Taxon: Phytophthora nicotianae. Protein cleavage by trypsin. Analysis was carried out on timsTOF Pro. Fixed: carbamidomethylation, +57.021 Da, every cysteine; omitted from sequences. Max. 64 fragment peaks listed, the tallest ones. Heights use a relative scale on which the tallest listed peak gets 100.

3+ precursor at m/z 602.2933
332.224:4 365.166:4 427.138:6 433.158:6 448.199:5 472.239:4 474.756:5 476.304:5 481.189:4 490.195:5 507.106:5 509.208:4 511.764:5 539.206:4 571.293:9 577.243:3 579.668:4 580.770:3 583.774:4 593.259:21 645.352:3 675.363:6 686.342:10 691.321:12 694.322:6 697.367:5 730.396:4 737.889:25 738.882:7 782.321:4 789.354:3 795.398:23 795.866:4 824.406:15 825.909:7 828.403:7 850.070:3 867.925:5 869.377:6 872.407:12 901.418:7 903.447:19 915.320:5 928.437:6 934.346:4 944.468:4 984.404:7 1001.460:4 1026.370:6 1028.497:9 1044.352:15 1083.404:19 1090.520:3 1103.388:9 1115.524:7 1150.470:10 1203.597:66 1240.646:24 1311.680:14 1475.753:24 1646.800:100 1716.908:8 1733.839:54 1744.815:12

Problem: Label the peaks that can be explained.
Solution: 332.224 = y3 +KGK, 691.321 = y6 +DED, 1028.497 = y9 +VTH, 571.293 = y10(2+) +I, 1240.646 = y11 +V, 1311.680 = y12 +A, 737.889 = y13(2+) +Y, 795.398 = y14(2+) +D, 1646.800 = y15 +G, 1733.839 = y16 +S

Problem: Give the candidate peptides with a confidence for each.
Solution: ASGDYAVIVTHDEDKGK - secure

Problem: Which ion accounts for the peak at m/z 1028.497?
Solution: What appears at m/z 1028.497 is y9, namely the last 9 residues (VTHDEDKGK), charge 1+.

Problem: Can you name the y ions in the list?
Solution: y3, y6, y9, y10, y11, y12, y13, y14, y15 and y16.

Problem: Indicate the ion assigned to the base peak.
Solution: The ion y15 gives the peak at m/z 1646.800; it corresponds to the last 15 residues (GDYAVIVTHDEDKGK), charge 1+.